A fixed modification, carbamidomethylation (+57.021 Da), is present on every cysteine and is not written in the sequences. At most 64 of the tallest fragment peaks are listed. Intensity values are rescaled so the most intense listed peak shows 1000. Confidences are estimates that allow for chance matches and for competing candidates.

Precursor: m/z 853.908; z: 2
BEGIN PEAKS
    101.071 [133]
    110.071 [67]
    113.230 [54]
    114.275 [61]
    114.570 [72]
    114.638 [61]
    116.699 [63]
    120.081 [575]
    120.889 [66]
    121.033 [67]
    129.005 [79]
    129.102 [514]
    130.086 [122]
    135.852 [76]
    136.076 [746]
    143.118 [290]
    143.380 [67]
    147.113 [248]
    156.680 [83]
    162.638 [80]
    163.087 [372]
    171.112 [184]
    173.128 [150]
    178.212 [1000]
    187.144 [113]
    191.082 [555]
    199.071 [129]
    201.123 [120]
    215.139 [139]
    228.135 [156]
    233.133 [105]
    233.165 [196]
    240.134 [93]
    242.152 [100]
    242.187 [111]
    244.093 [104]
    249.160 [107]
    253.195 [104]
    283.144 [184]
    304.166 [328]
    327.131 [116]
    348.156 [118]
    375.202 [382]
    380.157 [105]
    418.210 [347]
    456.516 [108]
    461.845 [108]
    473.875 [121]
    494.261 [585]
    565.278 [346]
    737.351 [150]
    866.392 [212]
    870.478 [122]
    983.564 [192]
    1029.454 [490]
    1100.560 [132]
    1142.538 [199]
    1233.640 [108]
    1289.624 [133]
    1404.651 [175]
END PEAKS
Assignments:
* 147.113 = y1 +K
* 494.261 = y4 +PSY
* 737.351 = y6 +NE
* 866.392 = y7 +E
* 1029.454 = y8 +Y
* 1142.538 = y9 +L
* 1289.624 = y10 +F
* 1404.651 = y11 +N(+0.98)
* 418.210 = b3 +(+42.01)-FIN(+0.98)
* 565.278 = b4 +F
* 129.102 = y1-H2O
* 130.086 = y1-NH3
* 348.156 = internal PSY
* 120.081 = immonium F
* 136.076 = immonium Y
Putative IDs: {"(+42.01)-FIN(+0.98)FLYENEPSYK": "90%"}
Mods: acetylation on the N-terminus and deamidation on N3
Molecular formula: C82H111N15O25
Explained intensity: 41%

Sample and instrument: This sample is of Borreliella burgdorferi origin. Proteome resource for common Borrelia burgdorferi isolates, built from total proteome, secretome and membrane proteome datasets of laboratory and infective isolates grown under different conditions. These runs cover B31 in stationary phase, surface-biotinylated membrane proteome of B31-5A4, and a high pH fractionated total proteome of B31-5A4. Conditions of this sample: run type: fraction series; strain: B31-5A4; extract: total proteome, high pH reversed-phase fractionation; fraction: fraction 4.